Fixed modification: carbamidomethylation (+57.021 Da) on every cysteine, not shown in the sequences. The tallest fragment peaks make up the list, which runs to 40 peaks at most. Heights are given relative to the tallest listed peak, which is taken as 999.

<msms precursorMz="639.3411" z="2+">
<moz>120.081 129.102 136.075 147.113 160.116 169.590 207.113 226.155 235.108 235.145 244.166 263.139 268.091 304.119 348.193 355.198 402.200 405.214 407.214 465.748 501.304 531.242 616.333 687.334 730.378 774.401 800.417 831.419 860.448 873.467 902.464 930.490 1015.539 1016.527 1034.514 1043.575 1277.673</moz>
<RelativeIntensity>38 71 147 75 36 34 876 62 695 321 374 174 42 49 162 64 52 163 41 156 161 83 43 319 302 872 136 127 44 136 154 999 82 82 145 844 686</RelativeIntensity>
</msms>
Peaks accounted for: F immonium (120.081) | y1-18 (129.102) | y1 (147.113) | a2 (207.113) | y2-18 (226.155) | b2 (235.108) | y2 (244.166) | b3 (348.193) | y3-18 (355.198) | int. SADK (402.200) | b4 (405.214) | y9^2+ (465.748) | y4 (501.304) | y5 (616.333) | y7 (774.401) | y8 (873.467) | y9 (930.490) | b10 (1034.514) | y10 (1043.575) | precursor (1277.673)
Top candidate: SFLGVSADKEPK
Probability correct: 99%
Alternative assignments: n/a
Backbone bonds with an ion: 8 of 11
Protein match: Uncharacterized protein LOC113497858 (LOC113497858, A0A7E5VZ84)
Position in protein: 18-29
Protein's organism: Trichoplusia ni
Stretches of unproven order: S1-F2, S6-A7, K9-E10

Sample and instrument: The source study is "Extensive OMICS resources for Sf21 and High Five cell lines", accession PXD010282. Organisms in this study: Spodoptera frugiperda and Trichoplusia ni. Sample conditions: strain: High Five; material: cells; extract: tryptic peptides, high pH reversed-phase prefractionated; method: MaxQuant Andromeda peak list, HCD FTMS. Protease used: trypsin. Where isotope peaks gave a fragment's charge, it was converted to its singly charged m/z.